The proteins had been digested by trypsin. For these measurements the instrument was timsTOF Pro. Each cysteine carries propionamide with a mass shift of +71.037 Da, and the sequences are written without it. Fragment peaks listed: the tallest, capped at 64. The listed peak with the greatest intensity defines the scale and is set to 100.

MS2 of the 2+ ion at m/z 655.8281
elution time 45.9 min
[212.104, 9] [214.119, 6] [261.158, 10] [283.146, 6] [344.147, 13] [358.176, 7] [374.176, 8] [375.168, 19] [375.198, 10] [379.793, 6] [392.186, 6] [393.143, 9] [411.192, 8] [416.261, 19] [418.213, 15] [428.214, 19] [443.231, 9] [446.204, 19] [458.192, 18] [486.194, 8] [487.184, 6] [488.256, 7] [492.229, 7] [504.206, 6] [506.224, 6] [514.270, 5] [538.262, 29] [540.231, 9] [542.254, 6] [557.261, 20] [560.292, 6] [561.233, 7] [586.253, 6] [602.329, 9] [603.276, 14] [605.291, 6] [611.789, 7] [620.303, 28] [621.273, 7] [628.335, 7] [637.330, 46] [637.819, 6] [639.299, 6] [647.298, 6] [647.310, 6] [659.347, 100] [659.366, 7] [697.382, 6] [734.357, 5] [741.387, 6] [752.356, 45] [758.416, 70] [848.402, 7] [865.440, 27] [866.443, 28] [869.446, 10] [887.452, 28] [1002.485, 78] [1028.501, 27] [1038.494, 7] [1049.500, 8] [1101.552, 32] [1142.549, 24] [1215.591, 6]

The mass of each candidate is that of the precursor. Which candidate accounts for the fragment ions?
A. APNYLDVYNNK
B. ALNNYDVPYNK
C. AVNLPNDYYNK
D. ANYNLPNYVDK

A
Matched b and y ions: 10 for A, 2 for B, 2 for C and 2 for D.

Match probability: 99%
Ions assigned: y2 = 261.158; y3-NH3 = 358.176; int(PNY) = 375.168; y3 = 375.198; b4 = 446.204; int(NYLD) = 506.224; y4 = 538.262; int(PNYLD) = 603.276; y10-NH3 2+ = 611.789; y10 2+ = 620.303; y5 = 637.330; parent-NH3 2+ = 647.310; y6 = 752.356; y7 = 865.440; y7 13C = 866.443; y8 = 1028.501; y9 = 1142.549